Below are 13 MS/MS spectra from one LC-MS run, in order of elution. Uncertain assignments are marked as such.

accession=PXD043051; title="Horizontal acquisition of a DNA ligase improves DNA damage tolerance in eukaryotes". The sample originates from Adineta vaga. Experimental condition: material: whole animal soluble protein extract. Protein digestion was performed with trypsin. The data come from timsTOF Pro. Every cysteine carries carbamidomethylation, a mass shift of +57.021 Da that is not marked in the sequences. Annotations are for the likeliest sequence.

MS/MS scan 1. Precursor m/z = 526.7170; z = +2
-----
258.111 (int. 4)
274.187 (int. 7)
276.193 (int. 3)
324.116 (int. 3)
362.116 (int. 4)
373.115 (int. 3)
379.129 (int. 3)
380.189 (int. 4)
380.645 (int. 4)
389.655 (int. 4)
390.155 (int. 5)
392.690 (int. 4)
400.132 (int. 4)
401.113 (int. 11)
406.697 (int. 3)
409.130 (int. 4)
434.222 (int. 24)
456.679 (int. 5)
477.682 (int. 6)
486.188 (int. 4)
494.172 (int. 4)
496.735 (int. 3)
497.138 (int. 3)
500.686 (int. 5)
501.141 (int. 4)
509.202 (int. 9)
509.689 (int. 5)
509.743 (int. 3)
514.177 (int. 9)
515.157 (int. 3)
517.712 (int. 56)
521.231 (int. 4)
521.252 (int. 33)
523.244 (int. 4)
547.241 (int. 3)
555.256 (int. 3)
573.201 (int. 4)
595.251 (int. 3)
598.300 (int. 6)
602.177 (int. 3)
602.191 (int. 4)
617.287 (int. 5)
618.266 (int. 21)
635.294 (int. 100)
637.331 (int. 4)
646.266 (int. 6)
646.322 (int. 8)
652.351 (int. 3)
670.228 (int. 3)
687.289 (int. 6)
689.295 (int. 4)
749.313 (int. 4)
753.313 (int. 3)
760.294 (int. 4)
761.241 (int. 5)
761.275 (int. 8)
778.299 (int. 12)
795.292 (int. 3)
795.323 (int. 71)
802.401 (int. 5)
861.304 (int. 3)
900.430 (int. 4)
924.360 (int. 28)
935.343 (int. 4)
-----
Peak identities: 274.19: y2; 434.22: y3; 521.25: y4; 635.29: y5; 795.32: y6; 924.36: y7; 258.11: b2; 617.29: y5-H2O; 618.27: y5-NH3; 778.30: y6-NH3; 389.66: y6-NH3²⁺; 400.13: b3-H2O; 401.11: b3-NH3; 514.18: b4-H2O; 515.16: b4-NH3; 602.19: b5-NH3; 761.24: b6-H2O; 517.71: parent-H2O²⁺
Sequences that fit: {"QECNSCVR": 0.98}
Calculated mass: 1051.4175 Da
Precursor error: +1.8 ppm
Cleavages seen: 6 of 7

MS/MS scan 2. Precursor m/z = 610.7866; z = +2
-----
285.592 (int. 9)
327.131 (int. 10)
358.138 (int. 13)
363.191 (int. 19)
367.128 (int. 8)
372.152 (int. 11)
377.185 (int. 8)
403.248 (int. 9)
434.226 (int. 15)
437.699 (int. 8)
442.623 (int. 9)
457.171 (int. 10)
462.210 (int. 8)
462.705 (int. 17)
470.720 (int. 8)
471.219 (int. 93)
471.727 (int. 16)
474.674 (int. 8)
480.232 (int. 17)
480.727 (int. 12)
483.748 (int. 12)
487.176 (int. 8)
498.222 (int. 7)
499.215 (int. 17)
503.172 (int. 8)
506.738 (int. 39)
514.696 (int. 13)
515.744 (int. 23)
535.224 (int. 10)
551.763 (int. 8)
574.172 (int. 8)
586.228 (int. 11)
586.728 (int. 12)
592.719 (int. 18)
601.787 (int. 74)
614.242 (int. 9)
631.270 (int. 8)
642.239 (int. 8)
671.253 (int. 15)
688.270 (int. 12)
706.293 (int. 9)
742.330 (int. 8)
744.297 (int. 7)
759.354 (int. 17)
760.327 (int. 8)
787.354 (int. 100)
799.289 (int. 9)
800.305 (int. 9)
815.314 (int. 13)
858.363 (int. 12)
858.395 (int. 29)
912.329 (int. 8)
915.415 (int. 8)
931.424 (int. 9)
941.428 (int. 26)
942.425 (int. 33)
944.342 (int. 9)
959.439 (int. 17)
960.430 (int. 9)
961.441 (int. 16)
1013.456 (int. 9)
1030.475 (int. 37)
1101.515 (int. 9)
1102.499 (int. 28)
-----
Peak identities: 363.19: y4; 434.23: y5; 631.27: b5; 787.35: b7; 858.40: b8; 959.44: b9; 1030.48: b10; 515.74: b10²⁺; 1101.52: b11; 960.43: y10-H2O; 614.24: b5-NH3; 671.25: b6-NH3; 941.43: b9-H2O; 942.43: b9-NH3; 471.22: b9-H2O²⁺; 1013.46: b10-NH3; 506.74: b10-H2O²⁺; 759.35: a7; 601.79: parent-H2O²⁺; 503.17: internal NNNC
Sequences that fit: {"KNNNCGVATAAT": 0.90}
Calculated mass: 1219.5615 Da
Precursor error: -2.4 ppm
Cleavages seen: 6 of 11

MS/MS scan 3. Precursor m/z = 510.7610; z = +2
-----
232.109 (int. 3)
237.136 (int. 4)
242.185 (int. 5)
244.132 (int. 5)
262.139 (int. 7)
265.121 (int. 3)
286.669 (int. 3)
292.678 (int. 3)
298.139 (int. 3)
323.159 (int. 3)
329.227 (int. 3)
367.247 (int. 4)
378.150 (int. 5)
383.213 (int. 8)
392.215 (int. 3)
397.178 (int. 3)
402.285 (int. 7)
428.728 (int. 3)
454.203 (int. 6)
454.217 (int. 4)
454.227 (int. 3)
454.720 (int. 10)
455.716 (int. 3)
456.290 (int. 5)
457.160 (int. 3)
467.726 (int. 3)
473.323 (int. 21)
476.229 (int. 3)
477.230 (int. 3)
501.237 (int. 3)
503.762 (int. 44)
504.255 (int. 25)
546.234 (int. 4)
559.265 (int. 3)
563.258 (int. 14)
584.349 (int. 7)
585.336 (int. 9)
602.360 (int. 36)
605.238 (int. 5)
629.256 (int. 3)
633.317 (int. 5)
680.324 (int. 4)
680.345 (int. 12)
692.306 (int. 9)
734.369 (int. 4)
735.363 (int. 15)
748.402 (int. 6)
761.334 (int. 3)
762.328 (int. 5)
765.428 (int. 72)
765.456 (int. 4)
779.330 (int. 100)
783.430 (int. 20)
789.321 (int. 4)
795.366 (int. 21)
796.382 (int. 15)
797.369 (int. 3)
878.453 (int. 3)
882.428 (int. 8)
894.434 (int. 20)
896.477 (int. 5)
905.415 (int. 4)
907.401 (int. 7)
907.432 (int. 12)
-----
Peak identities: 476.23: y3; 563.26: y4; 692.31: y5; 779.33: y6; 907.43: y7; 454.22: y7²⁺; 242.19: b2; 546.23: y4-NH3; 761.33: y6-H2O
Sequences that fit: {"LKSESWDR": 0.80}

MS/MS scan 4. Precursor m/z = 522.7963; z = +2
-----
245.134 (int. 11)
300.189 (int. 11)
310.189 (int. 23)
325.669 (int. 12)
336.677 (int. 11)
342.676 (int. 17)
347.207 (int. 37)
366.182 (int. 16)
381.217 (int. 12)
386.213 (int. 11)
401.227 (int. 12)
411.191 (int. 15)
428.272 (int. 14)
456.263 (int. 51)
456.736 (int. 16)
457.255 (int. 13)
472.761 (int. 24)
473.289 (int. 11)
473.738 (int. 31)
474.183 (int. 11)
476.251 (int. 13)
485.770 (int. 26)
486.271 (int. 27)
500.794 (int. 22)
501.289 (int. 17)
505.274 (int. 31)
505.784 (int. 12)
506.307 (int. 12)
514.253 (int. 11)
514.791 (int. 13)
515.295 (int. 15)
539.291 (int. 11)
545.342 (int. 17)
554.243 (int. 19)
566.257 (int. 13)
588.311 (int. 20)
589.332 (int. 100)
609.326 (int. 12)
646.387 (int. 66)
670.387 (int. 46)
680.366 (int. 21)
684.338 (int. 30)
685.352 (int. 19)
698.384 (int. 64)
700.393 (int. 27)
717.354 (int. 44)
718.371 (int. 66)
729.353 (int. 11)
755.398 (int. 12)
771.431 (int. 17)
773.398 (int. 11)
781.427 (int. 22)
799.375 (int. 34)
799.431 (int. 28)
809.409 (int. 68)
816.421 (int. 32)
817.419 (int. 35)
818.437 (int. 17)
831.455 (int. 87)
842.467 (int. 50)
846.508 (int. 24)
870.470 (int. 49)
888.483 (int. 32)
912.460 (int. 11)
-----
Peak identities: 347.21: y3; 476.25: y4; 589.33: y5; 718.37: y6; 831.46: y7; 456.26: b4; 698.38: b6; 799.43: b7; 870.47: b8; 485.77: y8-NH3²⁺; 310.19: b3-NH3; 680.37: b6-H2O; 781.43: b7-H2O; 670.39: a6; 486.27: y8-NH3²⁺+i
Sequences that fit: {"GRLELETAR": 0.98}
Calculated mass: 1043.5724 Da
Precursor error: +5.4 ppm
Cleavages seen: 7 of 8

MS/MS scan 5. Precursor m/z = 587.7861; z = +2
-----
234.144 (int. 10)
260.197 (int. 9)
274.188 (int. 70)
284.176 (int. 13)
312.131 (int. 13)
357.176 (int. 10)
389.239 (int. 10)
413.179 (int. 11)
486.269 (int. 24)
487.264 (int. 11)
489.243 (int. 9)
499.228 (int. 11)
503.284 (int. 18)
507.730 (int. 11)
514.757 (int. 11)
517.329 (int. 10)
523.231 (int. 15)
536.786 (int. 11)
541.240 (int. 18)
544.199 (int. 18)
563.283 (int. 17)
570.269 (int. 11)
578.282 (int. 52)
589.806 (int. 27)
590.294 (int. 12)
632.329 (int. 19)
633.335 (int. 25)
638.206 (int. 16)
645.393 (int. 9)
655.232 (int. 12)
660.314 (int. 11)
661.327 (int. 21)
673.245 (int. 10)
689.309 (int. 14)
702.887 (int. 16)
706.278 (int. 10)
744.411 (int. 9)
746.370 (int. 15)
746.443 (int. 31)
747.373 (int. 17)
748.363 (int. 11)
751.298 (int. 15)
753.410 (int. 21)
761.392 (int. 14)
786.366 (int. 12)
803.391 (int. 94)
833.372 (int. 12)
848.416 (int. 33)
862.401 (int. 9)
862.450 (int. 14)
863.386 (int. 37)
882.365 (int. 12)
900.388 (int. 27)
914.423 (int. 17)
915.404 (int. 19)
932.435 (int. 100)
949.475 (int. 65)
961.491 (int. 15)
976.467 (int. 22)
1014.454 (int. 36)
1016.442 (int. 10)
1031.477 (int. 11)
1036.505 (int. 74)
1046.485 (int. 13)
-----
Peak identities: 260.20: y2; 389.24: y3; 503.28: y4; 632.33: y5; 746.37: y6; 803.39: y7; 932.44: y8; 786.37: y7-NH3; 914.42: y8-H2O; 915.40: y8-NH3; 357.18: internal NEI
Sequences that fit: {"ELEGNENEIK": 0.99}
Calculated mass: 1173.5513 Da
Precursor error: +5.4 ppm
Cleavages seen: 7 of 9

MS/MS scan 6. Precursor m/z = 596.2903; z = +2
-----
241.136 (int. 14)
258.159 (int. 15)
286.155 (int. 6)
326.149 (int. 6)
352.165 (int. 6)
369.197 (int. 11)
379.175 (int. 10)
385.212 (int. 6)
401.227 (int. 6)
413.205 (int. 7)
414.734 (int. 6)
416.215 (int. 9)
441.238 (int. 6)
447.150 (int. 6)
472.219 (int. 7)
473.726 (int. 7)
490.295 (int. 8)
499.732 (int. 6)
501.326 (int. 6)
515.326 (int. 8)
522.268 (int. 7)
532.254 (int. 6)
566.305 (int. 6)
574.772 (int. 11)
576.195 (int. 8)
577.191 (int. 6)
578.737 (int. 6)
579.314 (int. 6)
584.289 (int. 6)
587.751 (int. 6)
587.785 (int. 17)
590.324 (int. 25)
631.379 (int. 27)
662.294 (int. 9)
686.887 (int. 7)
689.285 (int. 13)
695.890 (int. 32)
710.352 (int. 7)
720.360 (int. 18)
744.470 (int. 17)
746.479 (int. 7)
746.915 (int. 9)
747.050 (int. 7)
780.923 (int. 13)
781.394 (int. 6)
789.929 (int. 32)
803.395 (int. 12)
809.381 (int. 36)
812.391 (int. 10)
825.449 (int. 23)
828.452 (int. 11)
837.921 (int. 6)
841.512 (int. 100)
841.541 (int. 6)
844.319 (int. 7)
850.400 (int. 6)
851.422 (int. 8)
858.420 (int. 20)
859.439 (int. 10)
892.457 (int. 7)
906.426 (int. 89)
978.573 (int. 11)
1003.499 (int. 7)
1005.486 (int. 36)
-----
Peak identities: 720.36: y6; 906.43: y8; 1005.49: y9; 286.16: b2; 472.22: b4; 258.16: a2
Sequences that fit: {"WVGEMEEIAK": 0.50}

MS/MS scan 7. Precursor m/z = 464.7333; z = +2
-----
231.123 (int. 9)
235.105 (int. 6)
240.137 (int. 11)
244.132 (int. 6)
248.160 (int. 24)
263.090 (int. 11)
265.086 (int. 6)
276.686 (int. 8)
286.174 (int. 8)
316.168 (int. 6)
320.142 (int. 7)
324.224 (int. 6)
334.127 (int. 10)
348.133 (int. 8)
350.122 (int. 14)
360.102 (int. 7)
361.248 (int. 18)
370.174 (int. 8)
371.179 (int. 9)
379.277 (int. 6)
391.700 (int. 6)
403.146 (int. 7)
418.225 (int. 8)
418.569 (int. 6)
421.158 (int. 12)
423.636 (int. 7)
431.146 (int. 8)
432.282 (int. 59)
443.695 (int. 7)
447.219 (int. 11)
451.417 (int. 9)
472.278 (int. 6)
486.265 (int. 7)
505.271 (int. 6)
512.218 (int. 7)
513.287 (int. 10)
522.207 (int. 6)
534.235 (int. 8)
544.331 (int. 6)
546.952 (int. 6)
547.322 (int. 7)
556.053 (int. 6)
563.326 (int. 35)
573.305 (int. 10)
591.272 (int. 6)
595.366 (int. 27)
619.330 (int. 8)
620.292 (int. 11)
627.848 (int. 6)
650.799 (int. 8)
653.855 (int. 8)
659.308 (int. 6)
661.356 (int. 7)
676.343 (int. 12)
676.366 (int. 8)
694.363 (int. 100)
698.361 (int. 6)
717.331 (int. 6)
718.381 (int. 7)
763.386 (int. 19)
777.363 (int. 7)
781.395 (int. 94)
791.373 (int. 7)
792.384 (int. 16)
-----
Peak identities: 248.16: y2; 361.25: y3; 432.28: y4; 563.33: y5; 694.36: y6; 781.40: y7; 235.11: b2; 676.34: y6-H2O; 763.39: y7-H2O; 348.13: b3-H2O; 263.09: internal MM; 286.17: internal ALT; 316.17: internal MAL; 334.13: internal MMA; 350.12: internal SMM; 421.16: internal SMMA
Sequences that fit: {"FSMMALTK": 0.95}
Calculated mass: 927.4558 Da
Precursor error: -4.0 ppm
Cleavages seen: 6 of 7

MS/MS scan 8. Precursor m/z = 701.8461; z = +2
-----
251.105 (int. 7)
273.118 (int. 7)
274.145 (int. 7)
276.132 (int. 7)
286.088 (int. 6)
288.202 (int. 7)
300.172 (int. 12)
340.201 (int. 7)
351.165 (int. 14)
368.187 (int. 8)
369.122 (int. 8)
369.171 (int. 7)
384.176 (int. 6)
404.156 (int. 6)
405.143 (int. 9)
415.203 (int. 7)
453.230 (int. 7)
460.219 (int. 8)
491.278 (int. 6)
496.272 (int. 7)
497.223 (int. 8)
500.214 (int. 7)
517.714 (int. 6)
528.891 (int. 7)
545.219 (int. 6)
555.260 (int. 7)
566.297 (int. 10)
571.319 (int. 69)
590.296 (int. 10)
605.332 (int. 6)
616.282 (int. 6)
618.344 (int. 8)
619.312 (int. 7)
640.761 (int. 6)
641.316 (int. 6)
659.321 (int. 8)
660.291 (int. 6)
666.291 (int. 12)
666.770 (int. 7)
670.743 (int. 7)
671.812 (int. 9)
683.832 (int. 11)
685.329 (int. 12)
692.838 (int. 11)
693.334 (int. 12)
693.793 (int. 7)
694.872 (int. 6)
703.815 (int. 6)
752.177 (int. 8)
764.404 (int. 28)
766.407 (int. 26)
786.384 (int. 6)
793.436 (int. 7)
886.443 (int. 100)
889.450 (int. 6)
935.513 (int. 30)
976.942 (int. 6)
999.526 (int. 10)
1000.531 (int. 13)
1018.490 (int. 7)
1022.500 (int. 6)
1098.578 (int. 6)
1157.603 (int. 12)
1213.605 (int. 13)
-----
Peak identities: 288.20: y2; 571.32: y5; 886.44: y7; 999.53: y8; 1157.60: y10; 404.16: b4; 286.09: b3-NH3; 500.21: b5-NH3; 692.84: parent-H2O²⁺; 693.33: parent-NH3²⁺; 273.12: internal NGT
Sequences that fit: {"MNGTLWEPGELR": 0.80}

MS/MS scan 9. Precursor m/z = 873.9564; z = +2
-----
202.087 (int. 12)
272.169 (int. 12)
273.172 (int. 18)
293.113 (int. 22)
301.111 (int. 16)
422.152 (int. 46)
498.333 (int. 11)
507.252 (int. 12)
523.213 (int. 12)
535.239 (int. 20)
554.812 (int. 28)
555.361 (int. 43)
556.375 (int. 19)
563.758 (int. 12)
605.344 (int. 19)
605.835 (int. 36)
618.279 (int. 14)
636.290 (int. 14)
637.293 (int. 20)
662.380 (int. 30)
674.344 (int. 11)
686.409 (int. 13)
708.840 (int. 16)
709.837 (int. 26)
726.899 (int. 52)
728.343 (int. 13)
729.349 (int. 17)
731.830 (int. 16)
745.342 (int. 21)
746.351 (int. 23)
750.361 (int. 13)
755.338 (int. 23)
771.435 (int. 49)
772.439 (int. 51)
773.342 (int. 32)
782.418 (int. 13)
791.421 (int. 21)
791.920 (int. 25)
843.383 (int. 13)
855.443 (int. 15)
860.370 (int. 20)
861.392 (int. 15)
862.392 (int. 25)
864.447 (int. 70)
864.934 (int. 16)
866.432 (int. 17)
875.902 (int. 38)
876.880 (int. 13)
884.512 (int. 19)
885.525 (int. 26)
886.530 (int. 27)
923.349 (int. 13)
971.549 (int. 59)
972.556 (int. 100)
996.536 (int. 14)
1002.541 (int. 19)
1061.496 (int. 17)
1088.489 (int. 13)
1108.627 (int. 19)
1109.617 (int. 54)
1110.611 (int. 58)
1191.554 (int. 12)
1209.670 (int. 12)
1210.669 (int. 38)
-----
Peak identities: nothing assigned
Sequences that fit: not identified

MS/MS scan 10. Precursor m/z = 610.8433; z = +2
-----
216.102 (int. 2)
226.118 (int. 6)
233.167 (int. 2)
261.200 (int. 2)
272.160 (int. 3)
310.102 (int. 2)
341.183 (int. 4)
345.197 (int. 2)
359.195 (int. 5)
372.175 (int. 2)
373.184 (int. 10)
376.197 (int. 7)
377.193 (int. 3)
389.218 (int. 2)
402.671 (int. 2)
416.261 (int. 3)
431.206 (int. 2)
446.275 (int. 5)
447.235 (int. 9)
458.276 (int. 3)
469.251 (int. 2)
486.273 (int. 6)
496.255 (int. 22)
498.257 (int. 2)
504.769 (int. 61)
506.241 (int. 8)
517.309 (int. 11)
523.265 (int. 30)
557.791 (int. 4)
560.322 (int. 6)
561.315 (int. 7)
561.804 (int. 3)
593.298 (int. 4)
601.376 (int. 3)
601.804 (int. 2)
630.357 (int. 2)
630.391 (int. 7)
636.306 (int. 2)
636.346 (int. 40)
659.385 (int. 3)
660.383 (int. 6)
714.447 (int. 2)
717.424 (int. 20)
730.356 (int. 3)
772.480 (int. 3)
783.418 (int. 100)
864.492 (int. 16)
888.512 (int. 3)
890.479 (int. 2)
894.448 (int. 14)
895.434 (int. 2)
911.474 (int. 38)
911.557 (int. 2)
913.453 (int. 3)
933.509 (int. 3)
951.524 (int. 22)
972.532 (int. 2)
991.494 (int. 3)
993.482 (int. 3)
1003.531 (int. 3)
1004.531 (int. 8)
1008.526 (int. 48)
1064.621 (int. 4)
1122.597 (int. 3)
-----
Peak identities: 376.20: y3; 523.27: y4; 636.35: y5; 783.42: y6; 911.47: y7; 1008.53: y8; 504.77: y8²⁺; 561.32: y9²⁺; 506.24: y4-NH3; 894.45: y7-NH3; 447.24: y7-H2O²⁺; 991.49: y8-NH3; 496.26: y8-NH3²⁺; 226.12: internal PQ; 389.22: internal QFI; 486.27: internal LPQF
Sequences that fit: {"VLPQFIFNSR": 0.98}
Calculated mass: 1219.6713 Da
Precursor error: +0.6 ppm
Cleavages seen: 7 of 9
From protein: Eukaryotic translation initiation factor 5B (XAT740_LOCUS28897, A0A815DV22)
Location: 981-990

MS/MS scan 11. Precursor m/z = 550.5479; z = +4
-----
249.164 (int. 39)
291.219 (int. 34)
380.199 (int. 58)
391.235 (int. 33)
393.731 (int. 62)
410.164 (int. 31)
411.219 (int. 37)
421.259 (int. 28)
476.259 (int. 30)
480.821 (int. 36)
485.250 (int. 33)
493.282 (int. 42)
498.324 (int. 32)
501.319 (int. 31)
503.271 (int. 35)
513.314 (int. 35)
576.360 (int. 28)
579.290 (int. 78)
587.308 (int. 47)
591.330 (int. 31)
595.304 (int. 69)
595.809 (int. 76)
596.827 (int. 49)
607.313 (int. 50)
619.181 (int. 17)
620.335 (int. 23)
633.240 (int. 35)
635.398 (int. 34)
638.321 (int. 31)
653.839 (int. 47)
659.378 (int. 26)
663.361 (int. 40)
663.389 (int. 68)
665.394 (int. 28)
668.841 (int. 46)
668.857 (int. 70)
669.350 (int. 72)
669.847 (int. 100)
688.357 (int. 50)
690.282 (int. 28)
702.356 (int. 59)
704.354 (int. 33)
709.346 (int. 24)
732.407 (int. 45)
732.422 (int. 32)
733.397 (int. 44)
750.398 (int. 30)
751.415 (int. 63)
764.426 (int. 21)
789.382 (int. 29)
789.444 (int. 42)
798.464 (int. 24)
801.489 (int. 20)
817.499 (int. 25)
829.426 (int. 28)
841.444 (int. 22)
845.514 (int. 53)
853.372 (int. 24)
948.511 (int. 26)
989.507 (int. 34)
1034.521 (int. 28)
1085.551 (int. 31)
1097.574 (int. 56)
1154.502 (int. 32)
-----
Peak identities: 702.36: y6; 503.27: y8²⁺; 595.30: y10²⁺; 668.84: y11²⁺; 380.20: b3; 493.28: b4; 663.39: b6; 948.51: b17²⁺; 587.31: y5-H2O; 841.44: y7-NH3; 1085.55: y9-NH3; 732.41: b7-H2O; 595.81: y10²⁺+i
Sequences that fit: {"LHEIGLSIFSPFRPMLGER": 0.40, "LHEIGLSLFSPFRPMLGER": 0.40}

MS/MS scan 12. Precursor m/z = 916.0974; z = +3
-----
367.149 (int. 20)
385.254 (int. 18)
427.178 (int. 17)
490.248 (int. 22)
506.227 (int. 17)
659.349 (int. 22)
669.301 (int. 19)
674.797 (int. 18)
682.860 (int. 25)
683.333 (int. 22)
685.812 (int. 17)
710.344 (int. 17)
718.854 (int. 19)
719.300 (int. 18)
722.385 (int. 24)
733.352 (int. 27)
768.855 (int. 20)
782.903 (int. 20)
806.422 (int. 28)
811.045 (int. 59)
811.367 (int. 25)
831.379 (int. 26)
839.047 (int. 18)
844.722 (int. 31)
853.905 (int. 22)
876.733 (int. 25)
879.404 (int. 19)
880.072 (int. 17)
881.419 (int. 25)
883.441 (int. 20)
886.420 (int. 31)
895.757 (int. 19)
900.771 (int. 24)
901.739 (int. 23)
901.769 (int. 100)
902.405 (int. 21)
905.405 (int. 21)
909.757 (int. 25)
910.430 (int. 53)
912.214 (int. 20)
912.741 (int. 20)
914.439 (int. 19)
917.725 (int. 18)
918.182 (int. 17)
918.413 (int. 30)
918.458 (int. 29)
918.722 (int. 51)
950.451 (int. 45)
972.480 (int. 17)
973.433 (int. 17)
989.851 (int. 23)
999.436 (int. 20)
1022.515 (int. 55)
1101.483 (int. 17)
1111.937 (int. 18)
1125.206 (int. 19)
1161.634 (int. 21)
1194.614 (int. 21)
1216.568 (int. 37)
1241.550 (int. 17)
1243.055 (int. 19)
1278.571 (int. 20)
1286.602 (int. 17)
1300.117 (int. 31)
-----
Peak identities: nothing assigned
Sequences that fit: unassigned

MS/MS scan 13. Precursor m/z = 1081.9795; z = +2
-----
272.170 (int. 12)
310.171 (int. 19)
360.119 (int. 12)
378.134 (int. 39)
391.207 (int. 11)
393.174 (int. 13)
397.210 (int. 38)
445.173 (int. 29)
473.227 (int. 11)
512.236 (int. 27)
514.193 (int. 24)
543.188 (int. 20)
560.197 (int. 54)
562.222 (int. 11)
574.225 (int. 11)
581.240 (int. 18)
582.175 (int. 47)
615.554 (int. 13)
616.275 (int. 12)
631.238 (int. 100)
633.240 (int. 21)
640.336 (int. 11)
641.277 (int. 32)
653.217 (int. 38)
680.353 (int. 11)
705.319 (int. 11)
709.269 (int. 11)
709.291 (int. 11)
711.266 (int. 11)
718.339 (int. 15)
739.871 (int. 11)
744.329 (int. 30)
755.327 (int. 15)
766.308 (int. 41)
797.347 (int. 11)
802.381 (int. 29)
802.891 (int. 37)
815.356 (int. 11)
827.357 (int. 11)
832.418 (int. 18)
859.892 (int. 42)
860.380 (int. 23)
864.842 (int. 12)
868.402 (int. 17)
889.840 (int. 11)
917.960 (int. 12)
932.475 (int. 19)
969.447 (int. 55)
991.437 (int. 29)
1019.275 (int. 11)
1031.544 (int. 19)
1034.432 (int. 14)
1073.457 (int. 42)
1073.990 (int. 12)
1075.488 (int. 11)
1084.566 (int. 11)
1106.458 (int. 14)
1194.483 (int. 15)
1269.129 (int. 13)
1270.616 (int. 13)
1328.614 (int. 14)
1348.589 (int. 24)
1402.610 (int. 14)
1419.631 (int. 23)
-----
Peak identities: nothing assigned
Sequences that fit: unassigned